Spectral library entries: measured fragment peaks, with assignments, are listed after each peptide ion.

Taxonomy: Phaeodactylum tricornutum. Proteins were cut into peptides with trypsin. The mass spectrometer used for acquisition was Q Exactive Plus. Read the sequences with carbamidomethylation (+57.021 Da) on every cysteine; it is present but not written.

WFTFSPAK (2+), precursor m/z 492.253
70.066	60	P immonium
72.081	61	?
74.060	9	T immonium
84.045	10	?
84.081	25	K-NH3 immonium
86.097	100	?
87.055	6	?
101.071	7	?
102.055	7	?
110.071	9	?
115.086	7	?
120.081	59	F immonium
127.086	7	?
129.102	36	y1-H2O
130.065	23	?
130.086	15	y1-NH3
132.081	18	?
133.060	9	?
136.075	27	?
141.102	6	?
143.117	11	?
147.112	35	y1
157.133	6	?
158.092	3	?
159.091	73	W immonium
169.096	11	?
170.059	66	?
171.112	4	?
173.128	4	?
175.118	18	?
177.102	5	?
183.148	10	?
185.091	5	?
185.128	3	?
186.123	3	?
187.070	3	?
187.086	9	?
187.107	6	?
187.143	6	?
200.138	4	y2-H2O
201.123	10	y2-NH3
211.143	7	?
214.118	5	?
218.149	11	y2
221.127	5	?
229.116	10	?
234.126	22	?
244.111	7	?
249.122	7	?
256.128	5	int. SPA
261.137	9	?
289.133	36	?
297.191	7	y3-H2O
306.159	26	a2
315.201	70	y3
317.127	7	?
384.221	5	y4-H2O
400.162	3	?
402.233	28	y4
474.733	3	?
549.302	9	y5
650.348	28	y6
779.402	6	y7-H2O
797.417	15	y7
Chance of being right: 99%

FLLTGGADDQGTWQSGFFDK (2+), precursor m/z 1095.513
159.091	10	W immonium
169.132	9	?
171.112	22	?
175.118	41	?
183.148	13	?
185.128	11	?
185.164	11	?
186.122	8	?
187.142	9	?
197.128	12	?
199.071	8	?
201.122	11	?
211.142	27	?
213.159	10	?
215.137	23	?
216.096	24	int. TGG
228.133	28	?
233.163	82	a2
243.108	8	?
243.129	12	?
244.091	8	int. GAD
244.127	8	y2-H2O
258.108	14	?
261.158	100	b2
262.136	14	y2
268.164	7	?
270.144	9	?
286.138	11	?
300.155	8	?
310.211	9	?
314.168	11	?
357.173	30	?
371.188	8	?
402.162	9	int. DQGT
409.206	30	y3
413.235	7	?
425.200	11	?
428.212	8	?
475.292	7	b4
513.291	8	?
524.286	9	?
541.294	22	?
613.292	31	y5
644.299	8	?
700.321	53	y6
770.364	8	?
789.723	8	?
828.387	24	y7
1014.463	28	y8
1044.029	40	?
1063.510	26	?
1139.018	7	?
1172.533	34	y10
1205.566	10	?
1219.600	11	?
1266.565	8	?
1314.656	8	?
1415.625	28	y12
1486.728	50	?
1530.641	8	y13
1550.740	53	?
1551.721	51	?
1585.807	8	?
1715.713	25	y16
Chance of being right: 99%

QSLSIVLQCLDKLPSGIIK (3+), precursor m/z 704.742
147.112	55	y1
169.133	24	?
170.092	16	?
171.075	24	?
173.128	49	int. SL-CO
175.118	15	?
180.076	12	?
183.112	43	int. SL-H2O
183.148	14	?
185.164	28	int. IV-CO
188.102	19	a2
197.128	29	?
198.087	25	b2-H2O
199.070	13	b2-NH3
201.122	40	int. SL
211.107	16	?
213.159	23	int. IV
215.138	11	?
216.097	31	b2
228.133	21	?
242.113	11	int. PSG
242.149	22	int. LQ
248.160	12	?
260.195	40	y2
266.149	12	?
294.144	14	?
296.194	18	?
300.190	25	int. SIV
311.170	22	b3-H2O
312.155	14	b3-NH3
327.201	12	?
329.181	12	b3
340.186	11	?
355.195	20	int. LPSG
381.174	44	?
398.203	14	b4-H2O
399.186	31	b4-NH3
402.178	11	int. LQC
439.253	11	?
466.265	13	?
468.283	14	int. PSGII
494.257	19	?
511.287	16	b5-H2O
610.354	41	b6-H2O
614.385	100	y6
661.347	12	?
677.876	24	y12-NH3++
686.391	14	y12++
698.736	12	p-H2O+++
699.065	18	p-NH3+++
723.436	13	b7-H2O
727.470	27	y7
742.926	33	y13++
792.462	39	y14++
851.496	12	b8-H2O
851.901	12	?
855.563	19	y8
871.458	10	?
892.515	11	y16++
970.587	33	y9
1083.674	26	y10
1243.707	28	y11
1354.737	11	y12-NH3
1484.841	13	y13
Chance of being right: 99%

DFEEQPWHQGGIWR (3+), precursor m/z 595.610
125.071	5	?
129.066	7	?
129.102	10	?
130.065	6	?
136.075	48	?
143.118	5	?
147.112	4	?
158.092	4	y1-NH3
159.091	12	W immonium
175.086	13	?
175.119	20	y1
185.164	12	?
187.107	16	?
190.085	5	?
199.107	7	?
208.107	4	?
213.086	4	?
213.159	7	?
215.101	5	?
217.097	8	?
227.102	7	?
235.107	100	a2
240.097	4	?
241.080	12	?
256.144	9	?
258.108	7	?
259.090	4	?
263.102	16	b2
266.125	5	?
284.138	7	?
298.140	4	?
308.655	16	?
324.146	4	?
361.197	4	y2
369.138	4	?
390.208	18	?
421.195	4	int. PWH
427.224	16	y7++
464.261	4	?
519.251	13	?
537.277	4	?
565.271	10	?
568.790	17	y9++
588.324	22	y5
616.303	58	?
623.814	9	?
624.308	14	y10-NH3++
678.360	9	?
685.431	4	?
699.358	6	y6-NH3
716.382	26	y6
737.381	7	?
749.393	8	?
792.402	4	?
820.429	10	?
821.431	12	?
853.441	28	y7
866.423	6	?
891.467	17	?
892.466	23	?
979.505	11	?
1039.521	9	y8
1055.533	6	?
1136.575	20	y9
Chance of being right: 99%

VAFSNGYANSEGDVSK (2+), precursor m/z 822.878
120.080	100	F immonium
129.102	15	y1-H2O
130.085	5	y1-NH3
136.075	14	Y immonium
143.117	24	a2
147.112	11	y1
169.096	3	?
171.112	40	b2
175.118	5	?
184.071	2	int. SN-H2O
191.117	9	int. AF-CO
202.082	7	int. SN
204.134	2	?
207.112	9	int. FS-CO
216.133	5	y2-H2O
219.112	7	int. AF
223.106	3	?
234.144	24	y2
235.106	12	int. FS
243.131	2	?
259.102	4	int. SNG
273.158	13	?
306.143	4	int. AFS
318.179	11	b3
333.212	16	y3
335.132	6	int. NGY
349.149	3	int. FSN
377.144	5	?
387.128	3	?
394.169	4	?
405.213	3	b4
406.168	5	int. FSNG
448.238	5	y4
456.220	2	?
458.163	3	?
476.177	4	?
484.219	4	?
503.171	4	?
505.260	25	y5
524.212	4	?
531.253	4	?
541.239	4	?
559.249	9	b6-NH3
574.201	3	?
595.247	2	?
605.228	2	?
616.293	3	y6-H2O
634.303	12	y6
656.254	3	?
721.331	22	y7
818.353	7	y8-NH3
835.375	31	y8
889.385	6	y9-NH3
906.412	51	y9
906.596	2	?
1069.470	15	y10
1109.466	2	y11-NH3
1126.495	29	y11
1223.517	5	y12-NH3
1240.543	14	y12
1310.550	7	y13-NH3
1311.537	4	?
1327.571	23	y13
1474.656	6	?
Chance of being right: 99%

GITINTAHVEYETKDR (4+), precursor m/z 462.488
129.102	19	?
130.086	4	?
136.075	25	Y immonium
142.122	7	?
143.117	98	a2
147.112	5	?
158.092	3	y1-NH3
167.092	3	?
169.133	4	?
171.076	3	?
171.112	12	b2
173.128	3	?
175.118	29	y1
181.093	2	?
183.112	3	?
187.143	100	int. IT-CO
188.102	3	int. NT-CO
197.127	7	int. IT-H2O
198.087	4	int. NT-H2O
200.138	3	int. IN-CO
201.123	5	int. VE-CO
209.103	8	int. AH
209.139	7	int. HV-CO
215.138	10	int. IT
216.097	10	int. NT
228.133	3	int. IN
229.115	3	int. VE
237.134	7	int. HV
246.155	3	?
247.106	3	?
260.146	5	y4++
265.116	4	?
266.123	3	?
269.123	3	?
283.142	4	?
290.144	7	y2
307.653	3	?
310.147	5	int. TAH
359.026	4	?
396.198	4	?
406.194	3	y6++
407.163	4	?
418.242	5	y3
424.191	11	int. NTAH
517.251	3	?
519.286	14	y4
520.251	3	y8++
523.260	5	?
574.293	3	?
588.782	21	y9++
614.298	3	?
624.301	9	y10++
648.326	8	y5
652.298	4	?
674.823	7	y11++
722.838	4	y12-H2O++
723.335	10	y12-NH3++
731.845	19	y12++
811.388	15	y6
922.420	4	y7-H2O
940.431	28	y7
1039.498	26	y8
1176.559	10	y9
1247.593	3	y10
Chance of being right: 99%